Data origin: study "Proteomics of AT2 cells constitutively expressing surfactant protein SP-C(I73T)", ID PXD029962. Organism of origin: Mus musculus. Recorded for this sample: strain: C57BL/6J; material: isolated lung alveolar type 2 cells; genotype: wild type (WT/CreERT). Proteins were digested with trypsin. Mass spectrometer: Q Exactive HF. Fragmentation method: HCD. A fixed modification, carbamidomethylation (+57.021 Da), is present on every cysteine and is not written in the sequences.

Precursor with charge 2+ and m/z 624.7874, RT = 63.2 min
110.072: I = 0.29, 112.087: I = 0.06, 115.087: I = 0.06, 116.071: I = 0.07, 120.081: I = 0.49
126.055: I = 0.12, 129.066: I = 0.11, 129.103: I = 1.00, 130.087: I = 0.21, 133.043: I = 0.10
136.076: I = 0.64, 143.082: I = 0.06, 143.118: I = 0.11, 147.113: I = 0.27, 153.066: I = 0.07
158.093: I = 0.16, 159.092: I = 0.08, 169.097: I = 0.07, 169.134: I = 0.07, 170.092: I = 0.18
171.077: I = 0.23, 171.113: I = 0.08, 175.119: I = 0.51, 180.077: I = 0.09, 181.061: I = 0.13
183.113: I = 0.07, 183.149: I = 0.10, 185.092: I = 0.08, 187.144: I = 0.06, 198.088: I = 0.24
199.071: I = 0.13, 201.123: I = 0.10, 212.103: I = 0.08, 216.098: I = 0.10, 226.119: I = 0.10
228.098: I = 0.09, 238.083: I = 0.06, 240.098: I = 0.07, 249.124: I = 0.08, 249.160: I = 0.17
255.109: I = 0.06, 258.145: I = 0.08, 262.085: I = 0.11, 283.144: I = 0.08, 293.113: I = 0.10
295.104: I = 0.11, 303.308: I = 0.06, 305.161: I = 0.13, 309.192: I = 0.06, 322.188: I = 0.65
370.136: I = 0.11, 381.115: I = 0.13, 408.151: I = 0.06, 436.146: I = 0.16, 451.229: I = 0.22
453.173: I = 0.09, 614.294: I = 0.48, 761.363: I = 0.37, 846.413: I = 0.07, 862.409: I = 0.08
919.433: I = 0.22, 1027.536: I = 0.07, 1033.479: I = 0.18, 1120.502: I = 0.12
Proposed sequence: QSNGTFYEFR (99%)
Calculated monoisotopic mass: 1247.5571 Da | Share of listed intensity explained: 48% | Protein: Protein NipSnap homolog 3B (Nipsnap3b, Q9CQE1) | Taxon: Mus musculus | Measured neutral mass: 1247.560 Da | Residues the ladder does not order: none
Assignments: 112.087 is immonium R-NH3 | 120.081 is immonium F | 136.076 is immonium Y | 158.093 is y1-NH3 | 175.119 is y1 | 198.088 is b2-H2O | 199.071 is b2-NH3 | 216.098 is b2 | 249.124 is int TF | 293.113 is int YE | 305.161 is y2-NH3 | 322.188 is y2 | 370.136 is b4-NH3 | 451.229 is y3 | 614.294 is y4 | 761.363 is y5 | 862.409 is y6 | 919.433 is y7 | 1033.479 is y8 | 1120.502 is y9